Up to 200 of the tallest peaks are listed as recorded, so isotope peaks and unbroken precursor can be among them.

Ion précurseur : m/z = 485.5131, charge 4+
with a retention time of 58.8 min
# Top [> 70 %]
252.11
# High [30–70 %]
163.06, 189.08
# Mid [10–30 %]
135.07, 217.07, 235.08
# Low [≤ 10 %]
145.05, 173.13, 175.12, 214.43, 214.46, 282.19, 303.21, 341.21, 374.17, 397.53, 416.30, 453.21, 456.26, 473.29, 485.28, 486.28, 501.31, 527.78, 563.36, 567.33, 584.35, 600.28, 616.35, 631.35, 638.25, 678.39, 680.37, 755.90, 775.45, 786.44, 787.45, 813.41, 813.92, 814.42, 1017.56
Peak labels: 175.12 (y1) | 453.21 (y3) | 600.28 (y4) | 755.90 (y12^2) | 813.41 (y13^2) | 813.92 (y13^2 iso1) | 814.42 (y13^2 iso2)
Best match: LTVDVDGRKEILFYDR (probable)
Formula: C87H139N23O27 | Error: +1.1 ppm | Bonds covered: 5 of 15 | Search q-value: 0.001 | Source protein: RNA cytosine C(5)-methyltransferase NSUN2 (Nsun2, Q1HFZ0) | Position in protein: 249-264 | Organism: Mus musculus | Neutral mass: 1938.023 Da | Order taken from the database: L1-V3, V5-L12, Y14-D15
Probably co-isolated: RGIEKPPFELPDFIKR (4+), giving 303.21 (y2) | 416.30 (y3) | 456.26 (b4) | 563.36 (y4) | 584.35 (b5) | 678.39 (y5) | 775.45 (y6)

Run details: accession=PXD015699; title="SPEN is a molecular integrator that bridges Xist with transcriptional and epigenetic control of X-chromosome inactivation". The sample under study is from Mus musculus. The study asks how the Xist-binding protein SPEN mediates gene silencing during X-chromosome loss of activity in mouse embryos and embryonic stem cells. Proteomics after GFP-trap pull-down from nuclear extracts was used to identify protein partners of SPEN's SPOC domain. Enzyme used for proteolysis: trypsin. Spectra were recorded on Q Exactive HF-X using HCD fragmentation.